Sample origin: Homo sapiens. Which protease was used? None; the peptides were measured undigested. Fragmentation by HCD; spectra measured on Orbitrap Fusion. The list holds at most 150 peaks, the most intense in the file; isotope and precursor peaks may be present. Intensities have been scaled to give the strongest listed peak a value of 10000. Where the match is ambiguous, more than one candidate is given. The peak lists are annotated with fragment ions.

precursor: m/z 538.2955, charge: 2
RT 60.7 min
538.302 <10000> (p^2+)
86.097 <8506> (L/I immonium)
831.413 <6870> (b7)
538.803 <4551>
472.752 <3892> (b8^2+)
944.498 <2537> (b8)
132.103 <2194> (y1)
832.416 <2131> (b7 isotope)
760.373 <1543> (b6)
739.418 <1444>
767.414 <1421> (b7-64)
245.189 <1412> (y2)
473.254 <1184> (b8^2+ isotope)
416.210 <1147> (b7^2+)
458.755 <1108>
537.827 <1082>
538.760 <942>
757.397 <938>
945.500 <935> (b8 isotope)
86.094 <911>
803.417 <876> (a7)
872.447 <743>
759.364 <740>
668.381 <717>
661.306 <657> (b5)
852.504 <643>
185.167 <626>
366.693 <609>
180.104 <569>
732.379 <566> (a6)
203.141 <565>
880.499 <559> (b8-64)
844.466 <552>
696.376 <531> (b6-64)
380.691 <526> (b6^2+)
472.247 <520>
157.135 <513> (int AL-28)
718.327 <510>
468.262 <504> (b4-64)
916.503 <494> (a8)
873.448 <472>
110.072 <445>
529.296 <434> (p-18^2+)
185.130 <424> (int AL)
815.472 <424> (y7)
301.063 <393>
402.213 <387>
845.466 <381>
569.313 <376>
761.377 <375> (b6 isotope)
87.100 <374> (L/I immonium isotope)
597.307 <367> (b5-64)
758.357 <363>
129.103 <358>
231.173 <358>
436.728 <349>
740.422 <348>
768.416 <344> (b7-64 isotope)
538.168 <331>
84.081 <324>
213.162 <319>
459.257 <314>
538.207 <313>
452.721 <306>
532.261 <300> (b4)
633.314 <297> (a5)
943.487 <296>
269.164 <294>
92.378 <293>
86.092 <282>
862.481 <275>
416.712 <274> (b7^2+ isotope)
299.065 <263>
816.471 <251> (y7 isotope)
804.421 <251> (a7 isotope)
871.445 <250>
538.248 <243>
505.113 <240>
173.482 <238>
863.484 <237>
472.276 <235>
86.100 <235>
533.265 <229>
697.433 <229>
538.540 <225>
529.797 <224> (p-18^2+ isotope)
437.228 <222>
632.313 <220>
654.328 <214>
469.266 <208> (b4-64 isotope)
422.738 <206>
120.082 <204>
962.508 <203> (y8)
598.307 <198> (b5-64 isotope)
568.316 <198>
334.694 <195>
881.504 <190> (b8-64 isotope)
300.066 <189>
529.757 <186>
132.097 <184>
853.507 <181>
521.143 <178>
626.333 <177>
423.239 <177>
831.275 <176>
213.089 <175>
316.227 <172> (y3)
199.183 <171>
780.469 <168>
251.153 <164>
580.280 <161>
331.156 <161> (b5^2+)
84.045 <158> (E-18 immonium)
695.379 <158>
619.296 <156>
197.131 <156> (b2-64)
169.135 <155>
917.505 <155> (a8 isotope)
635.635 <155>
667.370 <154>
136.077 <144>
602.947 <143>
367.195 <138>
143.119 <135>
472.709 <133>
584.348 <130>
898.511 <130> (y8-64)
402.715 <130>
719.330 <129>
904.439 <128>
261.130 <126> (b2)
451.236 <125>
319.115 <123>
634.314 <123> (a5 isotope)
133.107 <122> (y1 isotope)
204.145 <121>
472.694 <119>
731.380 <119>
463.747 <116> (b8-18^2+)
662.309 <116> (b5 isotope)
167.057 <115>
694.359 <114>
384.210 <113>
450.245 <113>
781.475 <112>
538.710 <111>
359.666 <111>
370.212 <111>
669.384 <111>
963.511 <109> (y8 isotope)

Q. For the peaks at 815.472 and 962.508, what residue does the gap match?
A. The interval measures 147.036 and matches methionine (M) with oxidation, residue mass 147.035.

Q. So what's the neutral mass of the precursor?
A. 1074.576 Da, found by subtracting 1.00728 from the m/z and multiplying the difference by 2.

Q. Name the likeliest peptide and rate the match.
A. LM[Oxidation]DREVALL
Estimated confidence: firm
Probably mixed in: VLDKQIM[Oxidation]VL/2 at m/z 537.82, with b2 213.162, y2 231.173, b5 584.348, b6 697.433, b7 844.466, y7 862.481